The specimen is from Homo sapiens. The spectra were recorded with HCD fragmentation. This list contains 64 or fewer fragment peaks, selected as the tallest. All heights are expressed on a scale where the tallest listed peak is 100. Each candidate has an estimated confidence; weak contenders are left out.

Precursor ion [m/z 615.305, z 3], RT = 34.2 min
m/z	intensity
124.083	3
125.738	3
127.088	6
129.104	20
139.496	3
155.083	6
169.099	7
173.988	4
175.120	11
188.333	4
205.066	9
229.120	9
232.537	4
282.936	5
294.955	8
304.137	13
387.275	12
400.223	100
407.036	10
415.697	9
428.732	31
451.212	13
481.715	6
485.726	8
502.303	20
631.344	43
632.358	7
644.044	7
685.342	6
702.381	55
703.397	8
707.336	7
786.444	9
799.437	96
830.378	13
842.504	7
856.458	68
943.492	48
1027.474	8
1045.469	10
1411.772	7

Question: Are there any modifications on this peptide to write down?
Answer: Yes, modified as follows: oxidation on M1.

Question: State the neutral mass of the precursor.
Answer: Computed: 1842.893 Da. Method: (m/z − 1.00728) × 3.

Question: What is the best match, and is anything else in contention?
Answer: M[Oxidation]GVKPGEDASGPAEDLVR
Match probability: 0.99

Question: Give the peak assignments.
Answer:
y7(2+) 400.223
y7 799.437
y8 856.458
y6 702.381
y9 943.492
y5 631.344
y8(2+) 428.732
y4 502.303
b9(2+) 451.212
b3 304.137
b8 830.378
y3 387.275
y1 175.120
b11 1045.469
b8(2+) 415.697
b2 205.066
internal DL 229.120
b10-18(2+) 485.726
internal PA 169.099
internal PG-28 127.088
internal PG 155.083

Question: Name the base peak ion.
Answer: The annotation at m/z 400.223 is y7(2+), which stands for the last 7 residues (PAEDLVR), charge 2+.